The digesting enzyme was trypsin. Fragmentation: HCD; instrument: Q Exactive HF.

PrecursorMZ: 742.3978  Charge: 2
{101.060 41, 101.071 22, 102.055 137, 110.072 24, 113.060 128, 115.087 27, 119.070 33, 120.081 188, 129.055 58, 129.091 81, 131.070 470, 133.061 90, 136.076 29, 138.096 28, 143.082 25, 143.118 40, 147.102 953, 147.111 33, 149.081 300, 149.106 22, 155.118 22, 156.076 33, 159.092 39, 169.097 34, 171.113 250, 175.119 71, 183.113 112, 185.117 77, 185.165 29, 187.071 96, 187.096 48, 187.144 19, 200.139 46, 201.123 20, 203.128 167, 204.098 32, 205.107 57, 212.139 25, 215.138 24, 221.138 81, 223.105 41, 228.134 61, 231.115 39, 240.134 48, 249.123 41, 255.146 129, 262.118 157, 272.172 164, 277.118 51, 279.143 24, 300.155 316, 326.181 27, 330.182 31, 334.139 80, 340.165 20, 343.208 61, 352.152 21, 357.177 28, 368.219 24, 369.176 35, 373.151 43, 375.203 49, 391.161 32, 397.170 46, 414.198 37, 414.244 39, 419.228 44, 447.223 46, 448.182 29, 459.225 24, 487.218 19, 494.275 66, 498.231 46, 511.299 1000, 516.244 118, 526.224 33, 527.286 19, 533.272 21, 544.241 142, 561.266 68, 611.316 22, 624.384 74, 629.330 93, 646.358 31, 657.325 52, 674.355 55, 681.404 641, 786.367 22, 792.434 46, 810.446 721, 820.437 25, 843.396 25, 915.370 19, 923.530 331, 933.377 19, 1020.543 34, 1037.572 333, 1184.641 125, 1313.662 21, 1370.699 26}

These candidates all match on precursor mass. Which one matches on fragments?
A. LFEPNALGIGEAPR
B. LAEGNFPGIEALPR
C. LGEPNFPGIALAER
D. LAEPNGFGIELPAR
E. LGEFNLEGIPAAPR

Answer E: LGEFNLEGIPAAPR. Match counts for b and y ions: 4 for A, 4 for B, 7 for C, 4 for D and 17 for E.

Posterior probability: 0.99
Labelled peaks: 175.119 [y1], 272.172 [y2], 343.208 [y3], 414.244 [y4], 511.299 [y5], 624.384 [y6], 681.404 [y7], 810.446 [y8], 923.530 [y9], 1037.572 [y10], 1184.641 [y11], 1370.699 [y13], 171.113 [b2], 300.155 [b3], 447.223 [b4], 561.266 [b5], 674.355 [b6], 255.146 [y2-17], 326.181 [y3-17], 494.275 [y5-17], 792.434 [y8-18], 1020.543 [y10-17], 544.241 [b5-17], 657.325 [b6-17], 786.367 [b7-17], 143.118 [a2], 419.228 [a4], 533.272 [a5], 646.358 [a6], 115.087 [internal-AA-28], 143.082 [internal-AA], 169.097 [internal-PA], 187.071 [internal-GE], 200.139 [internal-NL-28], 228.134 [internal-NL], 240.134 [internal-PAA], 249.123 [internal-EF-28], 262.118 [internal-FN], 277.118 [internal-EF], 334.139 [internal-GEF], 357.177 [internal-NLE], 373.151 [internal-EFN-18], 375.203 [internal-FNL], 391.161 [internal-EFN], 414.198 [internal-NLEG], 448.182 [internal-GEFN], 102.055 [immonium E], 120.081 [immonium F]